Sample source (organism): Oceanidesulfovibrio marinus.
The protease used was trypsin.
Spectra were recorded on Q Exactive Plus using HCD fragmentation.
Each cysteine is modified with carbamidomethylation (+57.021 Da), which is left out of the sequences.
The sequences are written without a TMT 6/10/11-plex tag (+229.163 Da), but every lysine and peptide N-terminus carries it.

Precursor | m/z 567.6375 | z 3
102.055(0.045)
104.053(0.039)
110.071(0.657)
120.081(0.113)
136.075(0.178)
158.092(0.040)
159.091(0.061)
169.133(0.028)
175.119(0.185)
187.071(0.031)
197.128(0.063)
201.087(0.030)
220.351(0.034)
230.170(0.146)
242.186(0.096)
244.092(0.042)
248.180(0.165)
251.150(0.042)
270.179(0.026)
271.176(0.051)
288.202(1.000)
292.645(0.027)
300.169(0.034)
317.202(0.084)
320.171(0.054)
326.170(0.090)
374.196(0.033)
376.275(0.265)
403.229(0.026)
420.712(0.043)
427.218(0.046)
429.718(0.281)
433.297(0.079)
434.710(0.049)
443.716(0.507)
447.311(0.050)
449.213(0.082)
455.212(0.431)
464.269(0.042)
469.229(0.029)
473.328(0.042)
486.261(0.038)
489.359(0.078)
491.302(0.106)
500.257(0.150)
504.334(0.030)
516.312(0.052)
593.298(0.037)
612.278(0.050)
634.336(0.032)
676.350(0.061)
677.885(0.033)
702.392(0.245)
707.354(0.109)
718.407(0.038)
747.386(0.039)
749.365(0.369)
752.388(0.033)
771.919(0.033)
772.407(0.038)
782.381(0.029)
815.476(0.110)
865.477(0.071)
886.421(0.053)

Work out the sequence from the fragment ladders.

For the precursor at m/z 567.6375 in charge state 3+, the neutral mass is 1699.891 Da.

y ladder as read from the C-terminus, with water plus a proton (19.018) as the base:
y1 175.119: +156.101 = R
y2 288.202: +113.083 = L/I
y3 403.229: +115.027 = D
y4 516.312: +113.083 = L/I
y5 702.392: +186.080 = W
y6 815.476: +113.084 = L/I
MH+ - last y ion: 885.42 = a gap, not read here

b ladder from the N-terminus, baseline proton = 1.007:
b1 317.202: +316.195 = S with the terminal +229.16
b? 634.336: +317.134 = perhaps M + W (order unknown)
b? 749.365: +115.029 = D
b? 886.421: +137.056 = H

Putting the steps together: S[317.134 Da]DHLWLDLR. This is not a full sequence. Mass does not tell L from I, so L stands for either.

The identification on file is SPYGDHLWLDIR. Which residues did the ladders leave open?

317.134: PYG, 317.138 by calculation
Total: 1699.888 Da calculated, 1699.891 Da from the precursor.

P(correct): 0.99
What each peak is:
  175.119 y1
  288.202 y2
  403.229 y3
  516.312 y4
  702.392 y5
  815.476 y6
  317.202 b1
  634.336 b4
  749.365 b5
  886.421 b6
  443.716 b6^2+
  500.257 b7^2+
  593.298 b8^2+
  707.354 b10^2+
  158.092 y1-17
  271.176 y2-17
  434.710 b6-18^2+
  251.150 HL internal
  300.169 LW internal
  110.071 immonium H
  136.075 immonium Y
  159.091 immonium W
  230.170 whole tag